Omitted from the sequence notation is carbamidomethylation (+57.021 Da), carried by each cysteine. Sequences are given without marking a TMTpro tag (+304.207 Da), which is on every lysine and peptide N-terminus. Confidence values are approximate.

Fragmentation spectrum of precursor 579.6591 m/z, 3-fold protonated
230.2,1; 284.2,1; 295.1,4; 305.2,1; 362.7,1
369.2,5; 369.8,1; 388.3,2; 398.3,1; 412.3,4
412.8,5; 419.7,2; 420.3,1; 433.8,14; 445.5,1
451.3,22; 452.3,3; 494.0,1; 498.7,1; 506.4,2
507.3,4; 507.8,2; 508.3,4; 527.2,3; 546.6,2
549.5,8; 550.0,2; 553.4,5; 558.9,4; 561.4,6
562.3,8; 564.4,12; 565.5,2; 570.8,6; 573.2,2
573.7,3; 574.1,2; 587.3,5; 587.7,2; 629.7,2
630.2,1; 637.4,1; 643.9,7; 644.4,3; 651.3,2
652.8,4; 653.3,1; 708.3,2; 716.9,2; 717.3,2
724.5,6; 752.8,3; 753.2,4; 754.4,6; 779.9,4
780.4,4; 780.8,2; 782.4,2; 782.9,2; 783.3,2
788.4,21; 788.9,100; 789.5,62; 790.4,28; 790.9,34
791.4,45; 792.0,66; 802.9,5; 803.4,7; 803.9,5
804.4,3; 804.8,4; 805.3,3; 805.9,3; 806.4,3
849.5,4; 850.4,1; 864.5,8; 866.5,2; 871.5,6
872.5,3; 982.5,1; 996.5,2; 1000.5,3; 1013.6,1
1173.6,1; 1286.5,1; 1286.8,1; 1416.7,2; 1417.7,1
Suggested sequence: RFEEFCIK 90%
Modifications: only the fixed ones | Calculated monoisotopic mass: 1735.9577 Da | Precursor mass error: -1.3 ppm | Intensity explained: 14% | Bonds covered: 5 of 7 | Neutral mass: 1735.955 Da
Peak labels: 451.3: y1, 564.4: y2, 724.5: y3, 871.5: y4, 1000.5: y5, 369.2: b3 2+, 433.8: b4 2+, 507.3: b5 2+, 587.3: b6 2+, 643.9: b7 2+, 452.3: y1 isotope, 872.5: y4 isotope

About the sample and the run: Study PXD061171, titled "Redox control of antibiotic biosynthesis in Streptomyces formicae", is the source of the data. This one is from Streptomyces formicae. Sample conditions: material: whole-cell biomass; medium: SFM agar; time: 5 days growth. Digestion protease: trypsin. The spectra come from Orbitrap Eclipse, and fragmentation was by CID. Expect fragment mass errors of up to 0.5 m/z.